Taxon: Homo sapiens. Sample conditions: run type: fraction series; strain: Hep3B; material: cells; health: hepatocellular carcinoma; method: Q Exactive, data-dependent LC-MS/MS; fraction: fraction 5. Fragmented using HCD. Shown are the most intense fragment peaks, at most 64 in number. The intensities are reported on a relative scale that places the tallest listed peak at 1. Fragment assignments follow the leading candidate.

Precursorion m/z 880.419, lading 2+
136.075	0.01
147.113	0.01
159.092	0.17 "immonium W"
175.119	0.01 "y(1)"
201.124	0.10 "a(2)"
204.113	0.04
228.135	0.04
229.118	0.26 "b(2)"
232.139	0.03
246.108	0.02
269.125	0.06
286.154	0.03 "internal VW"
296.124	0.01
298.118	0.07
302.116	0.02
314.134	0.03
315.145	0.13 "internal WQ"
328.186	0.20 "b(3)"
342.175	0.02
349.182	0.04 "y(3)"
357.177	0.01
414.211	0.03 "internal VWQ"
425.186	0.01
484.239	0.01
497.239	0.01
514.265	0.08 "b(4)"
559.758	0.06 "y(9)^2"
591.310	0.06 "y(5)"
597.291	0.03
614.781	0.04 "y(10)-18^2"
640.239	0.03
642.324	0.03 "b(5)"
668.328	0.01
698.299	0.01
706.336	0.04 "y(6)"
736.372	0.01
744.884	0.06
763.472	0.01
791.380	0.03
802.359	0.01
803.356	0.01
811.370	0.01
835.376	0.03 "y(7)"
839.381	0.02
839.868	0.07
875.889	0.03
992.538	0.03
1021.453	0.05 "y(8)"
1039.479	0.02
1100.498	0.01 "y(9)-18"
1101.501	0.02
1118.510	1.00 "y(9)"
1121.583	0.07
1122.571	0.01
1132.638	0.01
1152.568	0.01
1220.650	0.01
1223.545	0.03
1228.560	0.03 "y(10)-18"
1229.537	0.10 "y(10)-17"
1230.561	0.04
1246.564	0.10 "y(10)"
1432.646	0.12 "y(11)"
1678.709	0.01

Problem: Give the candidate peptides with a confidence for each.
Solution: DLVWQPWEDLESSR (confidence 99%)

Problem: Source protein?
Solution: Mitotic deacetylase-associated SANT domain protein (MIDEAS, Q6PJG2), residues 750 to 763.